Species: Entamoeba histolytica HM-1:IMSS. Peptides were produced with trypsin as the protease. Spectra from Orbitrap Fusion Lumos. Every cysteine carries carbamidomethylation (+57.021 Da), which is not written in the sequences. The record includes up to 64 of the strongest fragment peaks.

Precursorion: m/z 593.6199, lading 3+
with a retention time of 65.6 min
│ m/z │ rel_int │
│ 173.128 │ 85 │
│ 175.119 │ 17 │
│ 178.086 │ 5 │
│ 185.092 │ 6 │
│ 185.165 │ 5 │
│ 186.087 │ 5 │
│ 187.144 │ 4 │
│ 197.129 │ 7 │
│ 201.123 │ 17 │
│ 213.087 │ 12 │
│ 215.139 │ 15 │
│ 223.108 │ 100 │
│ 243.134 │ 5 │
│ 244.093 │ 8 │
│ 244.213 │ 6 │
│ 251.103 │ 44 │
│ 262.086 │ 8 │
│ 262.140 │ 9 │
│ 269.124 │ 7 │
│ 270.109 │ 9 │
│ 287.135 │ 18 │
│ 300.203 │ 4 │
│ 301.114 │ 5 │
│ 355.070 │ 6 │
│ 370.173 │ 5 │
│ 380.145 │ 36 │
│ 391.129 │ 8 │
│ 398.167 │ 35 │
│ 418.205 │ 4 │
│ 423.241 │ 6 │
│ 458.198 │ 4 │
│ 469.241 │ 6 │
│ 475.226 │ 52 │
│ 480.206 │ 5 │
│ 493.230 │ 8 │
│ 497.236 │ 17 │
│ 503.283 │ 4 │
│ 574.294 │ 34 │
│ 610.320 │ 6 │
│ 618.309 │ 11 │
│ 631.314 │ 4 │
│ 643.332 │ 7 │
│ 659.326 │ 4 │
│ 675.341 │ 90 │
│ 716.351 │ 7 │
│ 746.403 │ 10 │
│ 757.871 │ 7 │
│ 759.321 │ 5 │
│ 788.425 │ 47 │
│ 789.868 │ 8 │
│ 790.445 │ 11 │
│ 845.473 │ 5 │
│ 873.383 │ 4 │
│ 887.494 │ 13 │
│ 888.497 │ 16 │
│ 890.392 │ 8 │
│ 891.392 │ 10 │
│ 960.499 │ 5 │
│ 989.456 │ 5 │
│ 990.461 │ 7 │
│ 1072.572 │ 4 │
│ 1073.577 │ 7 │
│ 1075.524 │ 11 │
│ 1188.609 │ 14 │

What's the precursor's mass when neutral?
Take the m/z, subtract 1.00728, multiply what remains by 3, and you get 1777.838 Da.

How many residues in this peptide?
Residue count: 15.

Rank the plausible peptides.
#1 SLM(ox)NELDDVKDQLDK	99%

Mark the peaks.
{"173.128": "a2", "201.123": "b2", "262.140": "y2", "391.129": "int. M(ox)NE", "423.241": "y7^2", "503.283": "y4", "618.309": "y5", "659.326": "y11^2", "716.351": "y12^2", "746.403": "y6", "757.871": "y13-64^2", "789.868": "y13^2", "845.473": "y7", "960.499": "y8", "1075.524": "y9", "1188.609": "y10"}
Likely also present: SYELPDGQVITVGNER (3+), giving y1 175.119, b2 251.103, b3 380.145, y3 418.205, y4 475.226, b4 493.230, y5 574.294, y6 675.341, y7 788.425, y8 887.494, b8 890.392, b9 989.456, y10 1072.572